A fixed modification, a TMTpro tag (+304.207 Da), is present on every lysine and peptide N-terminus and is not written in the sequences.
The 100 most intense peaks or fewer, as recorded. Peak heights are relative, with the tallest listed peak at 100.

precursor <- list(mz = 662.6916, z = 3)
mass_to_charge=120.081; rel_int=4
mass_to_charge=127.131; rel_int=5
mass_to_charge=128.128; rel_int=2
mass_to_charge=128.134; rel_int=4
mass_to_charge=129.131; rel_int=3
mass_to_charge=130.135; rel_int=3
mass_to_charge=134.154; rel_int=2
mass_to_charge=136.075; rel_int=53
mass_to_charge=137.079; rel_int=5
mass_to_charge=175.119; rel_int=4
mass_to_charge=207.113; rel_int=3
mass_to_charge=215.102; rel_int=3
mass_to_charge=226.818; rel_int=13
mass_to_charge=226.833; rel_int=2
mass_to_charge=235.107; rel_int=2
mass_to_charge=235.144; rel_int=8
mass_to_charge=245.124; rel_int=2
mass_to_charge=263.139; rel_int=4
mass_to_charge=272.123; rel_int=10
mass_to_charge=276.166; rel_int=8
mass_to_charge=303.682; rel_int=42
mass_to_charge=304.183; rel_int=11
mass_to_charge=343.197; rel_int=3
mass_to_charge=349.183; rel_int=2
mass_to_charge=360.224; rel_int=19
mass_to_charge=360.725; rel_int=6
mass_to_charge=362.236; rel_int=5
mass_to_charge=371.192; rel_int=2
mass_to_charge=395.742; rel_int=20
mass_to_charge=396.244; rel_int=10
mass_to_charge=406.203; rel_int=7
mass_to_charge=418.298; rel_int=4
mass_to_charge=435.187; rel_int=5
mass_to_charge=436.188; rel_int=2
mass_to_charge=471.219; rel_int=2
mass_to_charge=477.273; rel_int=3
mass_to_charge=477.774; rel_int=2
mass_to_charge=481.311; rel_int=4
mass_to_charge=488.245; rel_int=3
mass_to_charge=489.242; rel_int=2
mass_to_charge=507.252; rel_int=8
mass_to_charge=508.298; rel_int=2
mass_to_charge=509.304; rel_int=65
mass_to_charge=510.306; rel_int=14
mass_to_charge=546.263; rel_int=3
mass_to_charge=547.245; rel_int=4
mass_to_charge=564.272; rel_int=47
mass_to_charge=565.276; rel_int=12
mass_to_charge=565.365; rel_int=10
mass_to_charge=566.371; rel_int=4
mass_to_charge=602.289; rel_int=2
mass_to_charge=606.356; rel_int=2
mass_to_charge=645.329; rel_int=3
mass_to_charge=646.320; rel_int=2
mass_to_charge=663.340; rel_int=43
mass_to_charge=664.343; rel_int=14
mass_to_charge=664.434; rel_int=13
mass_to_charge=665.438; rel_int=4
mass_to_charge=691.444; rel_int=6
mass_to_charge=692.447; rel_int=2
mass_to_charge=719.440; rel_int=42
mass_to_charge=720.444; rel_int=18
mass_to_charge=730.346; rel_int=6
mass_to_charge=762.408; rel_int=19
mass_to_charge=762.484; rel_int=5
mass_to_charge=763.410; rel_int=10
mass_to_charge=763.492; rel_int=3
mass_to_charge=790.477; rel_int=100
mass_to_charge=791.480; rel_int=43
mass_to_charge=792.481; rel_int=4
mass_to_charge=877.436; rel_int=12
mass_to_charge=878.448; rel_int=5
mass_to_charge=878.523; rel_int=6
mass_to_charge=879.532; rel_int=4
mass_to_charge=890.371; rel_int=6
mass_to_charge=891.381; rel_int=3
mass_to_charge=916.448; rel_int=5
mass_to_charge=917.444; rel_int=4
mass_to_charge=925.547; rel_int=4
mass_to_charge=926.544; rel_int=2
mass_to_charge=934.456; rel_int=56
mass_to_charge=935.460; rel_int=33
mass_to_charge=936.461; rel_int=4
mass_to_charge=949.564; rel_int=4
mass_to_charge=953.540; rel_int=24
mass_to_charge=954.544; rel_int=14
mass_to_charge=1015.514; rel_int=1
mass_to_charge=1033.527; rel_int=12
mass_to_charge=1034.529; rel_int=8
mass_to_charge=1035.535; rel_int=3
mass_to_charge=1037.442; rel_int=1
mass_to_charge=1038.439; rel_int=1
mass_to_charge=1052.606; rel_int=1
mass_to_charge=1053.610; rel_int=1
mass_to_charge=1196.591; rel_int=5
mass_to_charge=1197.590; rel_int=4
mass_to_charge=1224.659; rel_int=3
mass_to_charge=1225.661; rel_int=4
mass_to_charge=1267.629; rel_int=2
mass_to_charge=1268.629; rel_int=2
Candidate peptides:
  GFPLAYVGDVVGTGSSR, probability 0.99
PTMs: only the fixed ones | Chemical formula: C83[13C]7H141N21[15N]2O27 | Calculated mass: 1985.0543 Da | Backbone bonds with an ion: 14 of 16 | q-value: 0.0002
Peak assignments: 175.119 is y1, 349.183 is y3, 406.203 is y4, 507.252 is y5, 564.272 is y6, 762.408 is y8, 877.436 is y9, 934.456 is y10, 1033.527 is y11, 1196.591 is y12, 1267.629 is y13, 362.236 is b1, 509.304 is b2, 606.356 is b3, 719.440 is b4, 790.477 is b5, 953.540 is b6, 1052.606 is b7, 1224.659 is b9, 245.124 is y2-NH3, 489.242 is y5-H2O, 546.263 is y6-H2O, 547.245 is y6-NH3, 645.329 is y7-H2O, 646.320 is y7-NH3, 916.448 is y10-H2O, 1015.514 is y11-H2O, 481.311 is a2, 691.444 is a4, 762.484 is a5, 925.547 is a6, 207.113 is int(AY-CO), 215.102 is int(DV), 235.107 is int(AY), 235.144 is int(YV-CO), 263.139 is int(YV), 272.123 is int(VGD), 371.192 is int(VGDV), 435.187 is int(YVGD), 120.081 is imm. F, 136.075 is imm. Y, 127.131 is reporter, 128.128 is reporter, 128.134 is reporter, 129.131 is reporter, 130.135 is reporter, 134.154 is reporter, 137.079 is imm. Y isotope, 436.188 is int(YVGD) isotope, 510.306 is b2 isotope, 565.276 is y6 isotope, 692.447 is a4 isotope, 720.444 is b4 isotope, 763.410 is y8 isotope, 763.492 is a5 isotope, 791.480 is b5 isotope, 792.481 is b5 2nd isotope, 917.444 is y10-H2O isotope, 926.544 is a6 isotope, 935.460 is y10 isotope, 936.461 is y10 2nd isotope, 954.544 is b6 isotope, 1034.529 is y11 isotope, 1035.535 is y11 2nd isotope, 1053.610 is b7 isotope, 1197.590 is y12 isotope, 1225.661 is b9 isotope, 1268.629 is y13 isotope

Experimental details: The digest was prepared with trypsin. The instrument was Orbitrap Fusion Lumos.